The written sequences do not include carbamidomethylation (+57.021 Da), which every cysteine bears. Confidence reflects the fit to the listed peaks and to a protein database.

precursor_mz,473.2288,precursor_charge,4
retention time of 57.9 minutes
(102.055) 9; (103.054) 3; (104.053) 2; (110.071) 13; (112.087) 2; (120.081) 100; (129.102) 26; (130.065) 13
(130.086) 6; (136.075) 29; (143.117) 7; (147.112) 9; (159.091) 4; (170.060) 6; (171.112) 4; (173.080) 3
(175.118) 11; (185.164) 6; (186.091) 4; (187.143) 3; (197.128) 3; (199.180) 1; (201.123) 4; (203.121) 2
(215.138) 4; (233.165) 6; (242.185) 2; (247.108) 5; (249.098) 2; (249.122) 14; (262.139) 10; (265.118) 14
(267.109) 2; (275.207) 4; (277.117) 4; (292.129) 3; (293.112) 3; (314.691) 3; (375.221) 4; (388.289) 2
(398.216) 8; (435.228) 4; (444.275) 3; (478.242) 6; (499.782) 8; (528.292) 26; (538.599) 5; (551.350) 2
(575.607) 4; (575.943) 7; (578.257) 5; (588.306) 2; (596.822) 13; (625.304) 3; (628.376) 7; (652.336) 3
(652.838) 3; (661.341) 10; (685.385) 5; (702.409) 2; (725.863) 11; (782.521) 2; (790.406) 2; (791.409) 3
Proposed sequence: FEYEEHGPFFLYRR
P(correct): 99%
Alternative assignments: none found
Modifications: none; Chemical formula: C91H120N22O23; Mass error: -1.9 ppm; Explained intensity: 59%; Source protein: Actin-like protein 7A (ACTL7A, Q9Y615); Residues: 420-433; Species: Homo sapiens; Neutral mass: 1888.886 Da; Order not fixed by the main ion series: F1-E2, P8-R13
Peak labels:
(102.055) 9 = imm E; (103.054) 3 = ?; (104.053) 2 = ?; (110.071) 13 = imm H; (112.087) 2 = imm R-NH3; (120.081) 100 = imm F; (129.102) 26 = ?; (130.065) 13 = ?
(130.086) 6 = ?; (136.075) 29 = imm Y; (143.117) 7 = ?; (147.112) 9 = ?; (159.091) 4 = ?; (170.060) 6 = ?; (171.112) 4 = ?; (173.080) 3 = ?
(175.118) 11 = y1; (185.164) 6 = ?; (186.091) 4 = ?; (187.143) 3 = ?; (197.128) 3 = ?; (199.180) 1 = ?; (201.123) 4 = ?; (203.121) 2 = ?
(215.138) 4 = ?; (233.165) 6 = ?; (242.185) 2 = ?; (247.108) 5 = ?; (249.098) 2 = int(EH-H2O); (249.122) 14 = a2; (262.139) 10 = ?; (265.118) 14 = int(EY-CO)
(267.109) 2 = int(EH); (275.207) 4 = ?; (277.117) 4 = b2; (292.129) 3 = ?; (293.112) 3 = int(EY); (314.691) 3 = ?; (375.221) 4 = ?; (388.289) 2 = ?
(398.216) 8 = y9 3+; (435.228) 4 = ?; (444.275) 3 = ?; (478.242) 6 = ?; (499.782) 8 = y7 2+; (528.292) 26 = y8 2+; (538.599) 5 = y12 3+; (551.350) 2 = ?
(575.607) 4 = ?; (575.943) 7 = ?; (578.257) 5 = ?; (588.306) 2 = y9-NH3 2+; (596.822) 13 = y9 2+; (625.304) 3 = ?; (628.376) 7 = ?; (652.336) 3 = y10-H2O 2+
(652.838) 3 = y10-H2O 2+ 13C; (661.341) 10 = y10 2+; (685.385) 5 = ?; (702.409) 2 = ?; (725.863) 11 = y11 2+; (782.521) 2 = ?; (790.406) 2 = ?; (791.409) 3 = ?

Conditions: Taxon: Homo sapiens. Conditions of this sample: material: ejaculated spermatozoa. Peptides were generated by digestion with trypsin. Fragmentation used: HCD.